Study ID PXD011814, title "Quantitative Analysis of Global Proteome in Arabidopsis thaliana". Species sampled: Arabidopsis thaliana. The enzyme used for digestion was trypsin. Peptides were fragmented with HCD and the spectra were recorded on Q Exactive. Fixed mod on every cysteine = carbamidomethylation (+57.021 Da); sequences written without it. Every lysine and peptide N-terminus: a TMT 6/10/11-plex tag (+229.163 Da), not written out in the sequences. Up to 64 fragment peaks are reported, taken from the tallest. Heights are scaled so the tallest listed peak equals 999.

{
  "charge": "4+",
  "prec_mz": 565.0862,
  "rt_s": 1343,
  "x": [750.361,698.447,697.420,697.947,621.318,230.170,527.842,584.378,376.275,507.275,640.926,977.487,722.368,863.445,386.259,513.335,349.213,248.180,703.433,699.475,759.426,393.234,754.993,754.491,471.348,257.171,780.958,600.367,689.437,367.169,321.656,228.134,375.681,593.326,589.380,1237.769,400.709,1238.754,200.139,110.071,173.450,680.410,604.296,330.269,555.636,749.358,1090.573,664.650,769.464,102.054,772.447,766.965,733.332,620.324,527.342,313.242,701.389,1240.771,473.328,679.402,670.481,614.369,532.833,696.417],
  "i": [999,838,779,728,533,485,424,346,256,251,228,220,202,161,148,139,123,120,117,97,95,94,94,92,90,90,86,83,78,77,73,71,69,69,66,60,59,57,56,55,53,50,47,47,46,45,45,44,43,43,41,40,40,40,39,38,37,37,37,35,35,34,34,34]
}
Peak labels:
ion	m/z
b4	750.361
y8++ 13C	698.447
y4	697.420
y8++	697.947
b3	621.318
cleaved tag	230.170
y5++	527.842
y6++	584.378
y1	376.275
b2	507.275
y7++	640.926
b6	977.487
a4	722.368
b5	863.445
y2	513.335
y4++	349.213
b1	393.234
y9++ 13C	754.993
y9++	754.491
internal LK	471.348
y2++	257.171
b9++	780.958
y3	600.367
y8-NH3++	689.437
internal IN	228.134
a3	593.326
internal IN-CO	200.139
imm H	110.071
b3-NH3	604.296
b7	1090.573
imm E	102.054
b9-NH3++	772.447
b4-NH3	733.332
y4-H2O	679.402
Best match: YNNEINLLKPSHK (almost certain, 99%)
Modifications: only the fixed ones
Elemental formula: C94[13C]12H172N23[15N]3O27
Calculated mass: 2256.3199 Da
Matched intensity: 82%
Backbone bonds with an ion: 12 of 12
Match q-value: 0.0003
Measured neutral mass: 2256.316 Da
Residues whose order the peaks leave open: none